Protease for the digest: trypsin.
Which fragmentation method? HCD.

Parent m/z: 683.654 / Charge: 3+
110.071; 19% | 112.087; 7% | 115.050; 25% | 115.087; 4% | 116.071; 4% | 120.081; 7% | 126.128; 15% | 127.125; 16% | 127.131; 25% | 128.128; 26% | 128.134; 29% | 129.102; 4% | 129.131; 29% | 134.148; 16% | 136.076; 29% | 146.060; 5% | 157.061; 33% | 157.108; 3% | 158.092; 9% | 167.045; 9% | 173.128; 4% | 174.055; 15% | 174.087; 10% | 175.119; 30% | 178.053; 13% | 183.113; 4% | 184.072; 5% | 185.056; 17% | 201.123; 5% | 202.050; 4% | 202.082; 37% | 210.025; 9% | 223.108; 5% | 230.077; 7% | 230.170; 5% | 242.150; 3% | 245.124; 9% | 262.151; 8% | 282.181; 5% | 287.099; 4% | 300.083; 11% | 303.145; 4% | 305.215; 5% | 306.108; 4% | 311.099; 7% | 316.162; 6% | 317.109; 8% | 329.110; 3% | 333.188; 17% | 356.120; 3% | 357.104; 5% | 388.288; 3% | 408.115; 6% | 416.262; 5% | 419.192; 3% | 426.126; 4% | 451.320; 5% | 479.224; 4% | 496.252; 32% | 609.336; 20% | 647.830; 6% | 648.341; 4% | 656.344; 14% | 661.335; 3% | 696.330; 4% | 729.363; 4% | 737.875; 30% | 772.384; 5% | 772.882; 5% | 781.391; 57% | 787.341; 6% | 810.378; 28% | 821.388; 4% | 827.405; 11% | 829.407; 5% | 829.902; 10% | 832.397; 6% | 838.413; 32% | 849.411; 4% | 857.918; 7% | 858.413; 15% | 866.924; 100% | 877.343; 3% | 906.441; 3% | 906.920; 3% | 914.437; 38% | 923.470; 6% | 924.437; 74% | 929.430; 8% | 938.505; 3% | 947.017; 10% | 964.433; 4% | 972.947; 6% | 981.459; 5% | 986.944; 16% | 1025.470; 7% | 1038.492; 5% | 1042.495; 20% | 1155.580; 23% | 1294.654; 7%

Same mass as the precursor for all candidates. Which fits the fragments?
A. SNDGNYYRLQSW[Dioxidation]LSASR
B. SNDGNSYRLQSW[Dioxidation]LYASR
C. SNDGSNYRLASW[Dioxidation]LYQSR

SNDGNSYRLQSW[Dioxidation]LYASR, listed as B.

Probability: 90%
Assignments: 866.92: y14^2, 924.44: y15^2, 781.39: y12^2, 914.44: y7, 202.08: b2, 496.25: y4, 838.41: y13^2, 737.88: y11^2, 175.12: y1, 136.08: immonium Y, 810.38: y6-17, 1155.58: y9, 609.34: y5, 1042.50: y8, 333.19: y3, 185.06: b2-17, 858.41: y14-17^2, 656.34: y10^2, 300.08: b3-17, 827.41: y6, 174.09: a2, 829.90: y13-17^2, 245.12: y2-17, 158.09: y1-17, 317.11: b3, 262.15: y2, 1294.65: y10-17, 1025.47: y8-17, 112.09: immonium R-17, 857.92: y14-18^2, 230.08: int ND, 972.95: y16-17^2, 647.83: y10-17^2, 316.16: y3-17, 184.07: b2-18, 357.10: b4-17, 772.88: y12-17^2, 772.38: y12-18^2, 829.41: y13-18^2, 981.46: y16^2, 479.22: y4-17, 306.11: int SW[Dioxidation], 729.36: y11-17^2, 287.10: int NDG, 877.34: b8-17, 356.12: b4-18, 242.15: int LQ, 157.11: y1-18, 419.19: int SW[Dioxidation]L